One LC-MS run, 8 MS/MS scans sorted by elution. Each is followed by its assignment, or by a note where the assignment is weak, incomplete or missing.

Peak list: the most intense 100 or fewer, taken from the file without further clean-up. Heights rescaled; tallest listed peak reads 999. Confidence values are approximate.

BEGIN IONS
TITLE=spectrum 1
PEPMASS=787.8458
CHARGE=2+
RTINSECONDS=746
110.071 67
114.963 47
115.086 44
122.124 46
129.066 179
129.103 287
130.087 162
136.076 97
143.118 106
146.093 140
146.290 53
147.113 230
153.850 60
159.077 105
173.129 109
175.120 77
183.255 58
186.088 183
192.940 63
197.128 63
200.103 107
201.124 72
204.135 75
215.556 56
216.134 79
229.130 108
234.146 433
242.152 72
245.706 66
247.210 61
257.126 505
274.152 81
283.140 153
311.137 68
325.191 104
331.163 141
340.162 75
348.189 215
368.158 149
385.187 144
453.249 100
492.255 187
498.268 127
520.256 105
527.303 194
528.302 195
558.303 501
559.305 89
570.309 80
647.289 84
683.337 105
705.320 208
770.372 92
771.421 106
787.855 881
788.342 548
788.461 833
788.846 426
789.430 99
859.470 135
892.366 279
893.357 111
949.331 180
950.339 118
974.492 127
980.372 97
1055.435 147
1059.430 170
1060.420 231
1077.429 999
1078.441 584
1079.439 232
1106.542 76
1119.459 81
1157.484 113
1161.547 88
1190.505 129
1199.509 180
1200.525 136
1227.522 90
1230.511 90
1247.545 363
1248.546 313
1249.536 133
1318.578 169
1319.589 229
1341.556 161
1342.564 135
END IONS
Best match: AGQAGLPC[Carbamidomethyl]DYTANSK and a sodium ion in place of a proton (+21.982 Da), position not fixed by the fragments
Chance of being right: 0.90
Species: Homo sapiens
Annotated peaks: b2 at 129.066 | y1-H2O at 129.103 | y1-NH3 at 130.087 | Y immonium at 136.076 | y1 at 147.113 | int. GQ at 186.088 | int. QA at 200.103 | y2-H2O at 216.134 | a3 at 229.130 | y2 at 234.146 | int. AGL at 242.152 | b3 at 257.126 | b4-NH3 at 311.137 | y3-NH3 at 331.163 | y3 at 348.189 | b5-NH3 at 368.158 | b5 at 385.187 | b6 at 498.268 | y6 at 683.337 | precursor++ at 787.855 | b9 at 892.366 | y8 at 980.372 | b10 at 1055.435 | y9-H2O at 1059.430 | y9-NH3 at 1060.420 | y9 at 1077.429 | y9 isotope at 1078.441 | y9 2nd isotope at 1079.439 | y10 at 1190.505 | b12 at 1227.522 | y11-NH3 at 1230.511 | y11 at 1247.545 | y11 isotope at 1248.546 | y12 at 1318.578 | y12 isotope at 1319.589 | b13 at 1341.556 | b13 isotope at 1342.564

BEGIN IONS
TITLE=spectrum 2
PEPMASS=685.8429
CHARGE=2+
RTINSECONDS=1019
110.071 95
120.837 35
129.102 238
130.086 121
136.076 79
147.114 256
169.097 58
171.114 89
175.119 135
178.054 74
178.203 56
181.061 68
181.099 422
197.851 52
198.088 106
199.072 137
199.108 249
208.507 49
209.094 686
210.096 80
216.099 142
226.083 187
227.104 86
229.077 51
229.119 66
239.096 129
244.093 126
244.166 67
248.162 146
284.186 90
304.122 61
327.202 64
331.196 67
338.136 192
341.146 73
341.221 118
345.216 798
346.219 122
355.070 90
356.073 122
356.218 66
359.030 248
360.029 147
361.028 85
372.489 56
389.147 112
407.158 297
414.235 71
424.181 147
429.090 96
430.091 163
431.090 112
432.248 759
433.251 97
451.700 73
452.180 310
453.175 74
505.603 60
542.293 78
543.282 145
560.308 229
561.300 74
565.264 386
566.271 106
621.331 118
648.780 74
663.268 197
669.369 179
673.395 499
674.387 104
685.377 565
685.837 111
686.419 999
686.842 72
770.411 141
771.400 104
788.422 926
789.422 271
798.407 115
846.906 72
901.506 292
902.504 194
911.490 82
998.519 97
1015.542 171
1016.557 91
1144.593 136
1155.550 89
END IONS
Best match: EPENLDLQSPTK
Chance of being right: 0.99
Formula: C58H95N15O23
Error: -0.9 ppm
Species: Homo sapiens
Annotated peaks: y1-H2O at 129.102 | y1-NH3 at 130.086 | y1 at 147.114 | int. QS-H2O at 198.088 | a2 at 199.108 | b2-H2O at 209.094 | b2-H2O isotope at 210.096 | int. QS at 216.099 | int. EN-H2O at 226.083 | b2 at 227.104 | int. LD at 229.119 | int. EN at 244.093 | y2 at 248.162 | y3-H2O at 327.202 | b3-H2O at 338.136 | int. PEN at 341.146 | y3 at 345.216 | y3 isotope at 346.219 | y4-H2O at 414.235 | y4 at 432.248 | y4 isotope at 433.251 | b4-H2O at 452.180 | y5-H2O at 542.293 | y5-NH3 at 543.282 | y5 at 560.308 | b5-H2O at 565.264 | b5-H2O isotope at 566.271 | y11++ at 621.331 | y6 at 673.395 | y7-H2O at 770.411 | y7-NH3 at 771.400 | y7 at 788.422 | y7 isotope at 789.422 | y8 at 901.506 | y8 isotope at 902.504 | y9-NH3 at 998.519 | y9 at 1015.542 | y10 at 1144.593

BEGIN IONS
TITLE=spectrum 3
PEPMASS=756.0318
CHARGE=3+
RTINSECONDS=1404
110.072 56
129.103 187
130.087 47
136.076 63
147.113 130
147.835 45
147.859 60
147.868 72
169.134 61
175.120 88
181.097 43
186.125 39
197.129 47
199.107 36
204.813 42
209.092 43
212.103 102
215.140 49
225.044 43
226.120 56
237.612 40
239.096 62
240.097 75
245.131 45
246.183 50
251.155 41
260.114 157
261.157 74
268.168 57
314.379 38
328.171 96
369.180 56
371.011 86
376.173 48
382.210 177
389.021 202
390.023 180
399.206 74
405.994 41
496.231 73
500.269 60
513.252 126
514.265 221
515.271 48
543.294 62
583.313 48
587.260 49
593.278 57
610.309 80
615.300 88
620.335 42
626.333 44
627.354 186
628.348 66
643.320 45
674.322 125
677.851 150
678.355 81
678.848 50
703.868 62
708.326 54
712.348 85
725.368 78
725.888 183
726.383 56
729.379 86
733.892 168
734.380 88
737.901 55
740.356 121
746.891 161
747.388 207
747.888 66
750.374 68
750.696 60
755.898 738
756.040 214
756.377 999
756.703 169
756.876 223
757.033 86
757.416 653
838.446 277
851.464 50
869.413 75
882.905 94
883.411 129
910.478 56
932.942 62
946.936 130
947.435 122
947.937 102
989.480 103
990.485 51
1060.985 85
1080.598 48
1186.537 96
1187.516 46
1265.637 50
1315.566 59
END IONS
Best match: IREDLPNLESSEETEQINK with a sodium ion in place of a proton (+21.982 Da) (unlocalised)
Chance of being right: 0.90
Species: Homo sapiens
Annotated peaks: y1-H2O at 129.103 | y1-NH3 at 130.087 | y1 at 147.113 | y2 at 261.157 | b3-NH3 at 382.210 | b4 at 514.265 | b4 isotope at 515.271 | b5 at 627.354 | precursor+++ at 756.040 | b7 at 838.446 | b15++ at 882.905 | y7 at 883.411 | b16++ at 946.936 | b16++ isotope at 947.435 | b16++ 2nd isotope at 947.937 | y10 at 1186.537 | y11 at 1315.566

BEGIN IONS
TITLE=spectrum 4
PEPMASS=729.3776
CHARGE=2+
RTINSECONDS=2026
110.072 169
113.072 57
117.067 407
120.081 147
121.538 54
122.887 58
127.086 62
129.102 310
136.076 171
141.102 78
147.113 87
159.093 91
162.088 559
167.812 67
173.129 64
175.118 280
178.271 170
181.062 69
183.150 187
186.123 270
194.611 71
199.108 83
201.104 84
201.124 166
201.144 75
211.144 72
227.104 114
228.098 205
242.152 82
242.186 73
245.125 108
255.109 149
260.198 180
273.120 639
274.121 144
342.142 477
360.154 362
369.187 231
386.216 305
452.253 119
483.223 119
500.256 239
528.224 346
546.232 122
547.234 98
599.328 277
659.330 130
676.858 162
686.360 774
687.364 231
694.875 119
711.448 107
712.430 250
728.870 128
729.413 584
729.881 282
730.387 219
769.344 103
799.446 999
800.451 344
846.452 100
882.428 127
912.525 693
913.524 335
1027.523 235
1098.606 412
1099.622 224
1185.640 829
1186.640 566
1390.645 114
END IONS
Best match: [Carbamidomethyl]-SQSWILSVNPNR
Chance of being right: 0.75
Annotated peaks: a1 at 117.067 | W immonium at 159.093 | int. LS-CO at 173.129 | y1 at 175.118 | int. LS at 201.124 | a2 at 245.125 | b2-H2O at 255.109 | b2 at 273.120 | int. SW at 274.121 | b3-H2O at 342.142 | b3 at 360.154 | y3-NH3 at 369.187 | y3 at 386.216 | y4 at 500.256 | b4-H2O at 528.224 | b4 at 546.232 | y5 at 599.328 | y6 at 686.360 | y6 isotope at 687.364 | y7 at 799.446 | y7 isotope at 800.451 | y8 at 912.525 | y8 isotope at 913.524 | y9 at 1098.606 | y10 at 1185.640 | y10 isotope at 1186.640

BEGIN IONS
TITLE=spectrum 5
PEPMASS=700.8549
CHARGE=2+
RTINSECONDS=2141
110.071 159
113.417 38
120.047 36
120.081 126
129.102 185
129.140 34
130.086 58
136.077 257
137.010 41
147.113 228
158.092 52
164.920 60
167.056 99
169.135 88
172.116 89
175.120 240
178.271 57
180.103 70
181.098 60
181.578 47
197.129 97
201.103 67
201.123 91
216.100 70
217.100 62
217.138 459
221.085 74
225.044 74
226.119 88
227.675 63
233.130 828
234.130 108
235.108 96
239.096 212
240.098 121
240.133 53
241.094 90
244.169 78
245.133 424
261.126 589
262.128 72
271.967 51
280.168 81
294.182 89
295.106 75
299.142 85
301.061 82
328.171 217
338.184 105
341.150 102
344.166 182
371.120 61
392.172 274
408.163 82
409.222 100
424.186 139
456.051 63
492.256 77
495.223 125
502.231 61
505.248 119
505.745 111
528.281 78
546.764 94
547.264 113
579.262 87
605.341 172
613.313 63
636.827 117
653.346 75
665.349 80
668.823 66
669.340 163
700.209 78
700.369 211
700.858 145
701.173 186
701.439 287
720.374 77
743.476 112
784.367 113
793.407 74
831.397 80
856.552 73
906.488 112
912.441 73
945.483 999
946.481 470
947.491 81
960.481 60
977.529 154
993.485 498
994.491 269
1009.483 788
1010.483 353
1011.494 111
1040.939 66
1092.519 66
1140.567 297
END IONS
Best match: PYYALQHSFFK
Chance of being right: 0.99
Formula: C70H93N15O16
Error: +2.0 ppm
Species: Homo sapiens
Annotated peaks: H immonium at 110.071 | F immonium at 120.081 | y1-H2O at 129.102 | y1-NH3 at 130.086 | Y immonium at 136.077 | y1 at 147.113 | a2 at 233.130 | b2 at 261.126 | b2 isotope at 262.128 | y2 at 294.182 | b3 at 424.186 | b4 at 495.223 | y4 at 528.281 | y5 at 665.349 | precursor++ at 700.858 | y6 at 793.407 | y7 at 906.488 | y8-NH3 at 960.481 | y8 at 977.529 | y9 at 1140.567

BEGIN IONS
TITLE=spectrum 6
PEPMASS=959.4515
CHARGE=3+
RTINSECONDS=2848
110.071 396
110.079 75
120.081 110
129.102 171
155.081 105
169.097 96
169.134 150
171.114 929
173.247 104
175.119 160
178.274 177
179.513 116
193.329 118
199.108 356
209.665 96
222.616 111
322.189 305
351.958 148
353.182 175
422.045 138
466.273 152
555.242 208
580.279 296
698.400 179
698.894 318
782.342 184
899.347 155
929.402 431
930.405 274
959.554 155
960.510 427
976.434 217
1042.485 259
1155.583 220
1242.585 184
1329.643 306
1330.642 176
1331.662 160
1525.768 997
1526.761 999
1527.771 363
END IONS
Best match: TPPASYSM[Oxidation]YSHLPVSSLLFSDEEFR
Chance of being right: 0.85
Formula: C130H190N30O42S
Error: -1.7 ppm
Species: Homo sapiens
Annotated peaks: H immonium at 110.071 | F immonium at 120.081 | int. PA at 169.097 | a2 at 171.114 | y1 at 175.119 | b2 at 199.108 | y2 at 322.189 | int. PPAS at 353.182 | y4 at 580.279 | y6 at 782.342 | y7 at 929.402 | y7 isotope at 930.405 | y8 at 1042.485 | y9 at 1155.583 | y10 at 1242.585 | y11 at 1329.643 | y11 isotope at 1330.642 | y13 at 1525.768 | y13 isotope at 1526.761 | y13 2nd isotope at 1527.771

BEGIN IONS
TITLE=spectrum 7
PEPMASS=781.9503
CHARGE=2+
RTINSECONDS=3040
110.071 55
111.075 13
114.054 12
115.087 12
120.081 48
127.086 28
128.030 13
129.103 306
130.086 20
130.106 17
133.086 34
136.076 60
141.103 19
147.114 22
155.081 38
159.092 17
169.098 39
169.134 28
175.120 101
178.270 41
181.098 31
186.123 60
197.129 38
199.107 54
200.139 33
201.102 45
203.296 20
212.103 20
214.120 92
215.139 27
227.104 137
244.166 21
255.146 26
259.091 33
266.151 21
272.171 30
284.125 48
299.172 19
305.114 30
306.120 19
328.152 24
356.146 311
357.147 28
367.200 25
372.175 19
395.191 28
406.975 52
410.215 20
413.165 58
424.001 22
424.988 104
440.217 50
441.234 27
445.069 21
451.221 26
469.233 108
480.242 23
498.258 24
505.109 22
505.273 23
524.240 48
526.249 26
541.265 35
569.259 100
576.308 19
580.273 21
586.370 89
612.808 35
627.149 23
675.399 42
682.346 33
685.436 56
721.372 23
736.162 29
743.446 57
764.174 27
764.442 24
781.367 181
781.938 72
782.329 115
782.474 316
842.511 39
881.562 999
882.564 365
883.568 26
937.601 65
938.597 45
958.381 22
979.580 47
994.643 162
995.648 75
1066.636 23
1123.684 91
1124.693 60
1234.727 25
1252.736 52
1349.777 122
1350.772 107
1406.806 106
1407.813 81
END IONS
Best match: [Carbamidomethyl]-VGPEELPVVGQLLR
Chance of being right: 0.90
Formula: C70H119N19O21
Error: +2.1 ppm
Species: Homo sapiens
Annotated peaks: int. GP-CO at 127.086 | a1 at 129.103 | a1 isotope at 130.106 | int. GP at 155.081 | int. PV-CO at 169.134 | y1 at 175.120 | a2 at 186.123 | int. PV at 197.129 | int. PE-CO at 199.107 | b2 at 214.120 | int. PE at 227.104 | int. GPE at 284.125 | int. GQL at 299.172 | int. PEE at 356.146 | int. PEE isotope at 357.147 | b4 at 440.217 | int. PEEL at 469.233 | a5 at 541.265 | b5 at 569.259 | y5 at 586.370 | y12++ at 675.399 | b6 at 682.346 | y6 at 685.436 | y8 at 881.562 | y8 isotope at 882.564 | y8 2nd isotope at 883.568 | y9 at 994.643 | y9 isotope at 995.648 | y10 at 1123.684 | y10 isotope at 1124.693 | y11-H2O at 1234.727 | y11 at 1252.736 | y12 at 1349.777 | y12 isotope at 1350.772 | y13 at 1406.806 | y13 isotope at 1407.813

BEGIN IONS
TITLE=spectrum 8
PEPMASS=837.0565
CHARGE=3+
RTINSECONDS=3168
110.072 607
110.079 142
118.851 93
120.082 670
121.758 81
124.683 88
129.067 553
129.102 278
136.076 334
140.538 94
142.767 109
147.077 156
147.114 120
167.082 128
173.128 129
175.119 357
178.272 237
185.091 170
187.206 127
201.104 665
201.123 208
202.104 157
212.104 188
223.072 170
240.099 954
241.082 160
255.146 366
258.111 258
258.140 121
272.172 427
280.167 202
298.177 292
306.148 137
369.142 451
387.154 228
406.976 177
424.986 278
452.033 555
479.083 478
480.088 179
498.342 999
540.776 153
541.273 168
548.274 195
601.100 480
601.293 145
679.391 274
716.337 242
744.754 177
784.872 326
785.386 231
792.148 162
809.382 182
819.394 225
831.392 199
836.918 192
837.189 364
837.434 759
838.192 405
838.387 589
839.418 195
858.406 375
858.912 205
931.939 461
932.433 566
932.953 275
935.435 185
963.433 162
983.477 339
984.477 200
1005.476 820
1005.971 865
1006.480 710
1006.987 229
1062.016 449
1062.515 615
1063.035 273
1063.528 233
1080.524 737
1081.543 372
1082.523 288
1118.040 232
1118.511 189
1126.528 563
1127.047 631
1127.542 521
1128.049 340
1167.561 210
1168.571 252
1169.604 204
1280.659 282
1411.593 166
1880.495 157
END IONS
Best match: EQELFFFHELSPGSC[Carbamidomethyl]FFLPR plus a sodium ion in place of a proton (+21.982 Da), site not determined
Chance of being right: 0.90
Species: Homo sapiens
Annotated peaks: H immonium at 110.072 | F immonium at 120.082 | int. SP-H2O at 167.082 | int. LS-CO at 173.128 | y1 at 175.119 | int. SP at 185.091 | int. LS at 201.123 | b2-H2O at 240.099 | b2-NH3 at 241.082 | y2-NH3 at 255.146 | b2 at 258.111 | y2 at 272.172 | int. LSP-H2O at 280.167 | int. LSP at 298.177 | b3-H2O at 369.142 | b3 at 387.154 | y9++ at 540.776 | y9++ isotope at 541.273 | y5 at 679.391 | y12++ at 716.337 | y13++ at 784.872 | precursor-NH3+++ at 831.392 | y6 at 839.418 | y14++ at 858.406 | y14++ isotope at 858.912 | y15++ at 931.939 | y15++ isotope at 932.433 | y8 at 983.477 | y8 isotope at 984.477 | y16++ at 1005.476 | y16++ isotope at 1005.971 | y16++ 2nd isotope at 1006.480 | y16++ 3rd isotope at 1006.987 | y17++ at 1062.016 | y17++ isotope at 1062.515 | y9 at 1080.524 | y18-NH3++ at 1118.040 | y18++ at 1126.528 | y10 at 1167.561 | y10 isotope at 1168.571 | y11 at 1280.659

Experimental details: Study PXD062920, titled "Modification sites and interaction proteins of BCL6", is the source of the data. Sample from Homo sapiens. BCL6 immunoprecipitation, gel band excision, in-gel trypsin digestion; LC-MS/MS on Orbitrap Fusion Lumos. Recorded for this sample: material: BCL6 immunocomplex gel band; extract: BCL6 immunoprecipitation, in-gel trypsin digest; treatment: bait: BCL6. Digestion enzyme: trypsin. MS2 spectra: HCD, acquired on Orbitrap Fusion Lumos.